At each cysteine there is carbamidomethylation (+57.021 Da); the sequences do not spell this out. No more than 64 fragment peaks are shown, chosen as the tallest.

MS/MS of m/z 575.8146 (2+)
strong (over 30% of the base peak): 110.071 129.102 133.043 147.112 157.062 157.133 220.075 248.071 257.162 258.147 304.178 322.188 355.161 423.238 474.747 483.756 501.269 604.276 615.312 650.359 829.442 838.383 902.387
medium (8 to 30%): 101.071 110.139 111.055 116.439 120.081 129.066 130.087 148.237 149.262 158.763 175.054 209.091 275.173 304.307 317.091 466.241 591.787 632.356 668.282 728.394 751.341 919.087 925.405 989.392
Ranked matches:
1. AIHTLNPEQK, probability 0.99
PTMs: none
Chemical formula: C50H83N15O16
Calculated mass: 1149.6142 Da
Share of listed intensity explained: 58%
Bond coverage: 7 of 9
Organism: Zalophus californianus
Peptide ends: one end was not made by the enzyme
Matched peaks: 147.112 (y1), 275.173 (y2), 501.269 (y4), 615.312 (y5), 728.394 (y6), 829.442 (y7), 483.756 (y8²⁺), 322.188 (b3), 423.238 (b4), 650.359 (b6), 129.102 (y1-H2O), 130.087 (y1-NH3), 257.162 (y2-H2O), 258.147 (y2-NH3), 474.747 (y8-H2O²⁺), 304.178 (b3-H2O), 632.356 (b6-H2O), 157.133 (a2), 355.161 (PEQ internal), 466.241 (HTLN internal), 101.071 (imm(Q)), 110.071 (imm(H))

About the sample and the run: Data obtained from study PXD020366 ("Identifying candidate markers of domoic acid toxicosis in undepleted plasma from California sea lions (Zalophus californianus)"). Species sampled: Zalophus californianus. Digested with trypsin. Recorded on Orbitrap Fusion Lumos.